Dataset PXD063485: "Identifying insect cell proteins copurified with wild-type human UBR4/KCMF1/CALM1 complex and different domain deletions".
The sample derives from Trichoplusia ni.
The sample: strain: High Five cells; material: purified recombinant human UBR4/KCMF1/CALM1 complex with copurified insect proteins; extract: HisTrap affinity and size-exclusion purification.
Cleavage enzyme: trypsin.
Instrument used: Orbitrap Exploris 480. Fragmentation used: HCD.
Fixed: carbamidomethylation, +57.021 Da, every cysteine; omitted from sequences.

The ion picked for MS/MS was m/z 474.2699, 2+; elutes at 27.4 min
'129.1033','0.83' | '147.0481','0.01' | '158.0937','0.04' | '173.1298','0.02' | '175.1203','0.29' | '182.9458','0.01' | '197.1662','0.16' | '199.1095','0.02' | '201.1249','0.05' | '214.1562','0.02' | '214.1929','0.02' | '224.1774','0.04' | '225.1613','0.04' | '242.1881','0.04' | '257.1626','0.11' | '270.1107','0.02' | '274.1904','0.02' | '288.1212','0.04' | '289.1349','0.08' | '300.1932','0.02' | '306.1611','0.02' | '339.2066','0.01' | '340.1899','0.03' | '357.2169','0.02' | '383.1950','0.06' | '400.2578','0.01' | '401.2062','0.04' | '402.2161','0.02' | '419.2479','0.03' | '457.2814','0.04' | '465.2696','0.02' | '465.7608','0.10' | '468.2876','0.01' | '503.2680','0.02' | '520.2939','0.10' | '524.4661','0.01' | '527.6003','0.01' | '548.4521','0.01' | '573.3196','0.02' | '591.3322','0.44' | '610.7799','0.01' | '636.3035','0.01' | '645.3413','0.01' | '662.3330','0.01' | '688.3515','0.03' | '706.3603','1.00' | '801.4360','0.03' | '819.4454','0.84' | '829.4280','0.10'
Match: KLDATIMR
Probability: 99%
Elemental formula: C40H74N12O12S; Precursor error: -1.8 ppm; Bonds covered: 7 of 7; From protein: Brahma-associated protein of 60 kDa isoform X1 (LOC113508807, A0A7E5X4V9); Location: 195-202; Organism: Trichoplusia ni
Assigned peaks:
175.1203 → y1 +R
306.1611 → y2 +M
419.2479 → y3 +I
520.2939 → y4 +T
591.3322 → y5 +A
706.3603 → y6 +D
819.4454 → y7 +L
242.1881 → b2 +KL
357.2169 → b3 +D
158.0937 → y1-NH3
289.1349 → y2-NH3
402.2161 → y3-NH3
503.2680 → y4-NH3
573.3196 → y5-H2O
688.3515 → y6-H2O
801.4360 → y7-H2O
224.1774 → b2-H2O
225.1613 → b2-NH3
339.2066 → b3-H2O
340.1899 → b3-NH3
214.1929 → a2
465.2696 → prec-H2O++
465.7608 → prec-NH3++
270.1107 → internal-DAT-H2O
288.1212 → internal-DAT
401.2062 → internal-LDAT